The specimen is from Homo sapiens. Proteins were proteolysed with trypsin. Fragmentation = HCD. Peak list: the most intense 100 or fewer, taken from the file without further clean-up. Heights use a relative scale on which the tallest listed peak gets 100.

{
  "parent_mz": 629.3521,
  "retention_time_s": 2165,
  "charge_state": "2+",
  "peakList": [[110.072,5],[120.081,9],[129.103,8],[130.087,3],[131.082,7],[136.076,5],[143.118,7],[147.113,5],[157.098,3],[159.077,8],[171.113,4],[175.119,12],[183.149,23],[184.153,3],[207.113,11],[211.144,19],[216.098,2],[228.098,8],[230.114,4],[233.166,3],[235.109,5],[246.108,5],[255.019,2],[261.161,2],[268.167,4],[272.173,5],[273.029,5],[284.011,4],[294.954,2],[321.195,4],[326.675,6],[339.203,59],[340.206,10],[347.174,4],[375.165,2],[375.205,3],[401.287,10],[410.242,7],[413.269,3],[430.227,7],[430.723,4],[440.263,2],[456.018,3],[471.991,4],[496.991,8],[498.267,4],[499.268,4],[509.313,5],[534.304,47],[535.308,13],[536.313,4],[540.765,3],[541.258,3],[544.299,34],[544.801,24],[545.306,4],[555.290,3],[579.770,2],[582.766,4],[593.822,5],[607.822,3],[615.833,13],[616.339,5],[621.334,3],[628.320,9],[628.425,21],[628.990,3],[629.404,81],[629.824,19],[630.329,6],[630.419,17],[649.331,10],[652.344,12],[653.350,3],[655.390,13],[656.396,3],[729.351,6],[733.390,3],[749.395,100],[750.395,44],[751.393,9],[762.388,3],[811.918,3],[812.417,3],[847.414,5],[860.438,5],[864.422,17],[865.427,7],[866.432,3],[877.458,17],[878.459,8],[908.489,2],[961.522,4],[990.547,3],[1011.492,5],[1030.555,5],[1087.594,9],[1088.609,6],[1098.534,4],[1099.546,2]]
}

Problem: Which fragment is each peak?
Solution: 175.119 y1 +R, 498.267 y4 +PPE, 555.290 y5 +G, 652.344 y6 +P, 326.675 y6^2, 749.395 y7 +P, 375.205 y7^2, 877.458 y8 +Q, 990.547 y9 +I, 1087.594 y10 +P, 544.299 y10^2, 171.113 b2 +AV, 268.167 b3 +P, 509.313 b5 +IQ, 860.438 y8-NH3, 430.227 y8-H2O^2, 430.723 y8-NH3^2, 143.118 a2, 339.203 int PIQ, 340.206 int PIQ 13C, 544.801 y10^2 13C, 545.306 y10^2 13C2, 653.350 y6 13C, 750.395 y7 13C, 751.393 y7 13C2, 878.459 y8 13C

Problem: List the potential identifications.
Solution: AVPIQPPGPPER (firm)

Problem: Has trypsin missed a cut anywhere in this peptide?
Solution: Count: 0.